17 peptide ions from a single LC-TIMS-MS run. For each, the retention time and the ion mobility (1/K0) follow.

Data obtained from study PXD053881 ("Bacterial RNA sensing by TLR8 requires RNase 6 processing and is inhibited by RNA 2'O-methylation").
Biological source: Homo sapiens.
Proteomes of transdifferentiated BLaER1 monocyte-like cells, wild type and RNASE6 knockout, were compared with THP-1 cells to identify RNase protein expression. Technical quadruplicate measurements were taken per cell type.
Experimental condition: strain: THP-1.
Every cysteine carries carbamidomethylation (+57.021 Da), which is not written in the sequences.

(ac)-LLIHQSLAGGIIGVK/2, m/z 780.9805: 77.4 min, 1/K0 1.102
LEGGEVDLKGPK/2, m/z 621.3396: 20.1 min, 1/K0 0.960
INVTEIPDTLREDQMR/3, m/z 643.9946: 63.4 min, 1/K0 0.866
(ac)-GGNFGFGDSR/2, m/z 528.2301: 31.9 min, 1/K0 0.848
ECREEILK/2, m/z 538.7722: 9.4 min, 1/K0 0.890
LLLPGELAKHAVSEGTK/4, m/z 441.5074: 49.5 min, 1/K0 0.834
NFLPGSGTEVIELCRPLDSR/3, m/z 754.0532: 70.8 min, 1/K0 1.031
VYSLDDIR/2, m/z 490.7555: 41.8 min, 1/K0 0.868
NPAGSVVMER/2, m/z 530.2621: 16.7 min, 1/K0 0.852
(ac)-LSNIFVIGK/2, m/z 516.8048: 78.5 min, 1/K0 0.850
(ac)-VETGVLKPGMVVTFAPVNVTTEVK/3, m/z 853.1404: 85.0 min, 1/K0 1.153
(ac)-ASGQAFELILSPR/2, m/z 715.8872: 77.0 min, 1/K0 1.022
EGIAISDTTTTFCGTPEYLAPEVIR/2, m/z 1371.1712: 82.8 min, 1/K0 1.348
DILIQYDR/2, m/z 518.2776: 46.1 min, 1/K0 0.862
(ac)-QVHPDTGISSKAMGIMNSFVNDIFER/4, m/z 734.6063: 81.0 min, 1/K0 0.864
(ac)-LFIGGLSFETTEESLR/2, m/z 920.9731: 92.1 min, 1/K0 1.127
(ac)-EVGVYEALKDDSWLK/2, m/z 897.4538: 81.4 min, 1/K0 1.163